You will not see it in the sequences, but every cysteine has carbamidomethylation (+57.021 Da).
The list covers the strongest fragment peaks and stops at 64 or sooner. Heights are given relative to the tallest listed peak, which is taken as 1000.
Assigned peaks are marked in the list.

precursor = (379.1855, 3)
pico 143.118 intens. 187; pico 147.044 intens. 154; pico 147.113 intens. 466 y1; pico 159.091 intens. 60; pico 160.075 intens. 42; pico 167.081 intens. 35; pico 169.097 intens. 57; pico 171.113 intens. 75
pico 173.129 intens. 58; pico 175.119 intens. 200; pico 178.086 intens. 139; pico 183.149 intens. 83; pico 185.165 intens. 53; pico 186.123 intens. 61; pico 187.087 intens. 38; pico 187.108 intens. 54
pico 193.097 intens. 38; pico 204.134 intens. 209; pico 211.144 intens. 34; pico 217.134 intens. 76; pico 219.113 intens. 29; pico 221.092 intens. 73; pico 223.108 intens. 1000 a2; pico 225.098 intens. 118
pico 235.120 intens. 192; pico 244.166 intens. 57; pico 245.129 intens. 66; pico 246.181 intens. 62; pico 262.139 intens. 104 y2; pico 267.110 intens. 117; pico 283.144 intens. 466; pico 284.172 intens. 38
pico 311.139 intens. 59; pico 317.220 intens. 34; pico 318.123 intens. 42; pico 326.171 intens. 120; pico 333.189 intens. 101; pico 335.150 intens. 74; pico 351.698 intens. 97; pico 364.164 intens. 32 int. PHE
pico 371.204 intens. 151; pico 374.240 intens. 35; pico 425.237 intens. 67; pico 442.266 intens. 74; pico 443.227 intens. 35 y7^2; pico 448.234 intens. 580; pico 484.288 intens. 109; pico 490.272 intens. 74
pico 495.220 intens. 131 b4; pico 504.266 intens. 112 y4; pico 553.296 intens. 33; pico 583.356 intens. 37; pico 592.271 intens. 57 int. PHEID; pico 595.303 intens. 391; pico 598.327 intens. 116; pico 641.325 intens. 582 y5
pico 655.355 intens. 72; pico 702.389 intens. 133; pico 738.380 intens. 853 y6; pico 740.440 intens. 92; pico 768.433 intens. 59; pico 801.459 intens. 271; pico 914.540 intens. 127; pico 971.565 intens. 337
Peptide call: SYFPHEIDK
Estimated confidence: 0.99
Molecular formula: C53H74N12O16; Backbone bonds with an ion: 6 of 8; Precursor neutral mass: 1134.535 Da; Residues whose order the peaks leave open: S1-Y2, E6-I7

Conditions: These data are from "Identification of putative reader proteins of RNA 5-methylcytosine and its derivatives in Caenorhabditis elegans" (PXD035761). Species sampled: Caenorhabditis elegans. Sample details: material: whole worm lysate, RNA bait pulldown; time: gravid adult; medium: NGM plates with E. coli HB101. Digest: trypsin. The instrument was Q Exactive. Where isotope peaks gave a fragment's charge, it was converted to its singly charged m/z.